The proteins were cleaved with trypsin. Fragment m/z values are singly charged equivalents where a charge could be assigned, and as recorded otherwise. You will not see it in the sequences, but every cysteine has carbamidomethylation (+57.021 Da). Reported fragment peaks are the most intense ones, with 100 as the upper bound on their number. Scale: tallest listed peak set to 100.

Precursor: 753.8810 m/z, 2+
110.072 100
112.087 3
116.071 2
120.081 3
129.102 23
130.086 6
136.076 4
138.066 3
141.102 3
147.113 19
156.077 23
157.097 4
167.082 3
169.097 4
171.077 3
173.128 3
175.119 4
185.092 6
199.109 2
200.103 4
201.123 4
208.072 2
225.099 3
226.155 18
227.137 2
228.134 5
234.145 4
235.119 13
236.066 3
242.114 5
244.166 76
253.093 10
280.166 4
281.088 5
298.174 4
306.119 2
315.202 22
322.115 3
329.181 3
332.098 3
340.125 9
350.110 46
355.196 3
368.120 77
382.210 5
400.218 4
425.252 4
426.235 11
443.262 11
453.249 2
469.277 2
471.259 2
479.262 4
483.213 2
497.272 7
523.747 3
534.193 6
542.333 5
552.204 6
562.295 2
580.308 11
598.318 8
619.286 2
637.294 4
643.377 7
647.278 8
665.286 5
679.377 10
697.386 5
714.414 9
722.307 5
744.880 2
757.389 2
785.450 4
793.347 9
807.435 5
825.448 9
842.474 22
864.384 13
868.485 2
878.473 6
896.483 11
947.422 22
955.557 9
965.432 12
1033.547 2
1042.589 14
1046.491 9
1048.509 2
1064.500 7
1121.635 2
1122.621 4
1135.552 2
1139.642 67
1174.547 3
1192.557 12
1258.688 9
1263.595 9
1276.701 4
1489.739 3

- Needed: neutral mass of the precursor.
  Multiplying (m/z − 1.00728) by 2 gives a neutral mass of 1505.747 Da.

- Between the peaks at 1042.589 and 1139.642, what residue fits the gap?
  Subtraction gives 97.053, which matches the residue mass of proline (P) (97.053).

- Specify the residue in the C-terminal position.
  Lysine, i.e. K.

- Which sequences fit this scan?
  DDHPSLGAATVQAPK
Chance of being right: 99%

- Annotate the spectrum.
  immonium H: 110.07
b3: 368.12
y2: 244.17
y12: 1139.64
b3-H2O: 350.11
y1-H2O: 129.10
y9: 842.47
y3: 315.20
b10-H2O: 947.42
y1: 147.11
y2-H2O: 226.16
y11: 1042.59
b9: 864.38
HP internal: 235.12
b10: 965.43
b12: 1192.56
y4-NH3: 426.24
y4: 443.26
DH internal: 253.09
b8: 793.35
y13-H2O: 1258.69
y7: 714.41
b13: 1263.60
a3: 340.13
y10: 955.56
b11-H2O: 1046.49
y9-NH3: 825.45
b6-H2O: 647.28
PSLGAA internal: 497.27
y6: 643.38
b11: 1064.50
PS internal: 185.09
y1-NH3: 130.09
b5-H2O: 534.19
b5: 552.20
y5: 542.33
VQ internal: 228.13
b7: 722.31
b6: 665.29
y7-NH3: 697.39
a6: 637.29
y8: 785.45
ATVQ internal: 400.22
PS-CO internal: 157.10
AP internal: 169.10
y13: 1276.70
SL internal: 201.12
QA internal: 200.10
y3-NH3: 298.17
y12-NH3: 1122.62
y4-H2O: 425.25
b11-H2O++: 523.75
b12-H2O: 1174.55
AP-CO internal: 141.10
SL-CO internal: 173.13
DH-CO internal: 225.10
PSLG internal: 355.20
TVQ internal: 329.18
PS-H2O internal: 167.08
y10-H2O++: 469.28
y12-H2O: 1121.64
parent-H2O++: 744.88
y2-NH3: 227.14